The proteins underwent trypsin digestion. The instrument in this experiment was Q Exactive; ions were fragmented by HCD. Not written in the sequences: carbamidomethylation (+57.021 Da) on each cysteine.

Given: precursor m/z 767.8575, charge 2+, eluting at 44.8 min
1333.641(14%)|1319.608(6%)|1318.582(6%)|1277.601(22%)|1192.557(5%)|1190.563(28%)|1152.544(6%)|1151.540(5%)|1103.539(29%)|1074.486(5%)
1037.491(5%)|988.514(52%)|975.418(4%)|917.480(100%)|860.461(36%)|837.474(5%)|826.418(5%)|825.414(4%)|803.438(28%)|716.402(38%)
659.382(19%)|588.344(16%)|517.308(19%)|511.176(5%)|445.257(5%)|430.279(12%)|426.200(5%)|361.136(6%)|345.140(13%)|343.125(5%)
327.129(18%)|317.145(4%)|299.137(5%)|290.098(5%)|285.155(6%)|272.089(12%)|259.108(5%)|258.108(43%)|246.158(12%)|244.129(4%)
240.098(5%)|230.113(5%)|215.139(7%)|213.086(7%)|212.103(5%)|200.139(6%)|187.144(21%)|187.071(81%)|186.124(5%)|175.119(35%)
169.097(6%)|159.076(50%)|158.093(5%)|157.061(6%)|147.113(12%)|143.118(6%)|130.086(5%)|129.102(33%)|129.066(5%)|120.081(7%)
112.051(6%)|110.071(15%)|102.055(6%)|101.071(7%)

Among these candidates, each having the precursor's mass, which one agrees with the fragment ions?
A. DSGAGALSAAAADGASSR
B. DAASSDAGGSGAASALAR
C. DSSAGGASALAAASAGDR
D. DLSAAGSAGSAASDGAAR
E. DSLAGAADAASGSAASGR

B

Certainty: 99%
Peaks accounted for: {"175.119": "y1", "246.158": "y2", "430.279": "y4", "517.308": "y5", "588.344": "y6", "659.382": "y7", "716.402": "y8", "803.438": "y9", "860.461": "y10", "917.480": "y11", "988.514": "y12", "1103.539": "y13", "1190.563": "y14", "1277.601": "y15", "187.071": "b2", "258.108": "b3", "345.140": "b4", "158.093": "y1-17", "240.098": "b3-18", "327.129": "b4-18", "159.076": "a2", "230.113": "a3", "317.145": "a4", "101.071": "internal AG-28", "129.066": "internal AG", "272.089": "internal SSD-18", "290.098": "internal SSD", "361.136": "internal ASSD"}